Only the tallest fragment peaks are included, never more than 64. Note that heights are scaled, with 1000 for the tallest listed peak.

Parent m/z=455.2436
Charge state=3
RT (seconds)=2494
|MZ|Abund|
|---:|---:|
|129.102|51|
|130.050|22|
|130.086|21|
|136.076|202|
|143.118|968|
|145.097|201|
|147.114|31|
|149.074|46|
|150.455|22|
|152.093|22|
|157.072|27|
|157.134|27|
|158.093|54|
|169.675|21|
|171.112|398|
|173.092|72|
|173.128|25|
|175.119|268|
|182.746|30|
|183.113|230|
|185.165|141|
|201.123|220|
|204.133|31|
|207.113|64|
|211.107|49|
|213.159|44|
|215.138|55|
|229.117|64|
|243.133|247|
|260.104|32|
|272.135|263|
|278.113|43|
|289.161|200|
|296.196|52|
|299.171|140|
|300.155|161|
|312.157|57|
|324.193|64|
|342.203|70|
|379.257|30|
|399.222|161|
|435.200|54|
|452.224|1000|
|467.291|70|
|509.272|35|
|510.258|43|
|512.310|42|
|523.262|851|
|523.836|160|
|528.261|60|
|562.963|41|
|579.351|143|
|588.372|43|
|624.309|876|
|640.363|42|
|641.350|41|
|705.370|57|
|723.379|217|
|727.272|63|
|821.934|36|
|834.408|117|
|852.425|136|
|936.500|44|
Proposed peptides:
1. GLQ[Deamidated]VIEVTAYNR, probability 0.99
Mods: deamidation on Q3; Calculated monoisotopic mass: 1362.7143 Da; Mass error: -3.9 ppm; From protein: Alpha-sarcoglycan (SGCA, Q16586); Location: 99-110; Observed mass: 1362.709 Da; Order taken from the database: G1-L2
Fragment matches: 136.076 -> imm Y | 143.118 -> a(2) | 145.097 -> int(TA-CO) | 158.093 -> y(1)-NH3 | 171.112 -> b(2) | 173.092 -> int(TA) | 173.128 -> int(VT-CO) | 175.119 -> y(1) | 183.113 -> int(VT-H2O) | 185.165 -> int(VI-CO) | 201.123 -> int(VT) | 213.159 -> int(VI) | 215.138 -> int(LQ[Deamidated]-CO) | 229.117 -> int(Q[Deamidated]V) | 243.133 -> int(LQ[Deamidated]) | 272.135 -> y(2)-NH3 | 278.113 -> int(YN) | 289.161 -> y(2) | 300.155 -> b(3) | 342.203 -> int(LQ[Deamidated]V) | 399.222 -> b(4) | 435.200 -> y(3)-NH3 | 452.224 -> y(3) | 512.310 -> b(5) | 523.262 -> y(4) | 624.309 -> y(5) | 641.350 -> b(6) | 705.370 -> y(6)-H2O | 723.379 -> y(6) | 834.408 -> y(7)-H2O | 852.425 -> y(7)

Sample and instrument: Source species: Homo sapiens. Digestion enzyme: trypsin. The experiment used HCD for fragmentation.